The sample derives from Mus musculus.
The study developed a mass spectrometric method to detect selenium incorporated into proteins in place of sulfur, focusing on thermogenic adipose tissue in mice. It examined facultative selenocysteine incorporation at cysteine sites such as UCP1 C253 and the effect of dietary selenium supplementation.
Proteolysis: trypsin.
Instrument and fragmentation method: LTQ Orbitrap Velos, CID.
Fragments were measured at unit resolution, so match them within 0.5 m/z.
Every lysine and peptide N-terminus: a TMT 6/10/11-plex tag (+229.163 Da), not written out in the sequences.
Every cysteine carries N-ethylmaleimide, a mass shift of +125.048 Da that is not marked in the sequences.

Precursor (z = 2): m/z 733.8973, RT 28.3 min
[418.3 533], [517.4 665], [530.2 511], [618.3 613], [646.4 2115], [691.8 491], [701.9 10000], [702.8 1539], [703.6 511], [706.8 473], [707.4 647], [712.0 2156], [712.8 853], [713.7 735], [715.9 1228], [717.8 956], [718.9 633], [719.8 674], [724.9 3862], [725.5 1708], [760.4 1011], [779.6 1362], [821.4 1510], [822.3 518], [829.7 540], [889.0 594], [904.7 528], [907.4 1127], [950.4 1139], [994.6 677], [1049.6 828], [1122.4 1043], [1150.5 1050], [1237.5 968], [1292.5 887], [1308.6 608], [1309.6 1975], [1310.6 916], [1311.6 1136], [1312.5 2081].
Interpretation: STVENFSQLGR
Confidence: 0.99
Elemental formula: C60[13C]4H104N17[15N]O21
Calculated mass: 1465.7728 Da
Precursor error: +4.9 ppm
Intensity explained: 35%
Protein: Nucleolar pre-ribosomal-associated protein 1 (Urb1, Q571H0)
Taxon: Mus musculus
Stretches of unproven order: L9-G10
Fragment matches:
p-18^2: 724.9
b4: 646.4
y7: 821.4
y8: 950.4
b6: 907.4
y10: 1150.5
b8: 1122.4
b5: 760.4
b10: 1292.5
y9: 1049.6
b7: 994.6
b3: 517.4
y6: 707.4
a4: 618.3
b2: 418.3
y7 iso1: 822.3